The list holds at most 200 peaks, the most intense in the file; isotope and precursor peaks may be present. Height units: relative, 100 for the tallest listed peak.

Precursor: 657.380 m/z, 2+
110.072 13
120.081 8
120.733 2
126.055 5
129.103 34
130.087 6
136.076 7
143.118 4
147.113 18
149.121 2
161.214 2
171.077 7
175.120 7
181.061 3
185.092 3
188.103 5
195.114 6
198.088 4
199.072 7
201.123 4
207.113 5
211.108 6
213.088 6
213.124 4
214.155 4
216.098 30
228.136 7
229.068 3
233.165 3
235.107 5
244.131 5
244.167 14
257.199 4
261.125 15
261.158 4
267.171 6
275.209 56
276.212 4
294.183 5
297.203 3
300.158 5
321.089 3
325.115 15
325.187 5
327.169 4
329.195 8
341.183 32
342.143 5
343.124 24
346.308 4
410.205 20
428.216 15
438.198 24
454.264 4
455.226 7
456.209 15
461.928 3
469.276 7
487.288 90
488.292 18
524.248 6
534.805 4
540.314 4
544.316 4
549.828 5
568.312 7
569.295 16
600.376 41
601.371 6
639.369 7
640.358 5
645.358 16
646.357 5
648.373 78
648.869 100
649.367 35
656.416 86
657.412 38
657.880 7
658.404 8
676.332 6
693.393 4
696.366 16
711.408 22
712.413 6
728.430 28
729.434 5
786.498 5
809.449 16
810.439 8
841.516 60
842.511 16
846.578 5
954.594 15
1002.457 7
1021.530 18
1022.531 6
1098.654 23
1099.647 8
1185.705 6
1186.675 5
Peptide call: QSGSILQLPDKK (confident, 99%)
PTMs: none
Formula: C57H100N16O19
Calculated monoisotopic mass: 1312.7351 Da
Intensity explained: 63%
Bond coverage: 8 of 11
From protein: Sialic acid-binding Ig-like lectin 10 (SIGLEC10, Q96LC7)
Protein's organism: Homo sapiens
Order taken from the database: Q1-S2, G3-S4, P9-D10
Interpreted peaks: 147.113 y1 +K, 275.209 y2 +K, 487.288 y4 +PD, 600.376 y5 +L, 728.430 y6 +Q, 841.516 y7 +L, 954.594 y8 +I, 1098.654 y10 +GS, 549.828 y10++, 216.098 b2 +QS, 129.103 y1-H2O, 130.087 y1-NH3, 257.199 y2-H2O, 469.276 y4-H2O, 711.408 y6-NH3, 198.088 b2-H2O, 199.072 b2-NH3, 342.143 b4-H2O, 343.124 b4-NH3, 455.226 b5-H2O, 456.209 b5-NH3, 568.312 b6-H2O, 569.295 b6-NH3, 696.366 b7-H2O, 809.449 b8-H2O, 810.439 b8-NH3, 1021.530 b10-H2O, 188.103 a2, 648.373 precursor-H2O++, 648.869 precursor-NH3++, 185.092 internal PD-CO, 201.123 internal SI, 213.088 internal PD, 244.131 internal DK, 341.183 internal PDK, 454.264 internal LPDK, 276.212 y2 isotope, 488.292 y4 isotope, 649.367 precursor-NH3++ isotope, 712.413 y6-NH3 isotope, 729.434 y6 isotope, 1022.531 b10-H2O isotope

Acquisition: Species sampled: Homo sapiens. Precursors were fragmented using HCD.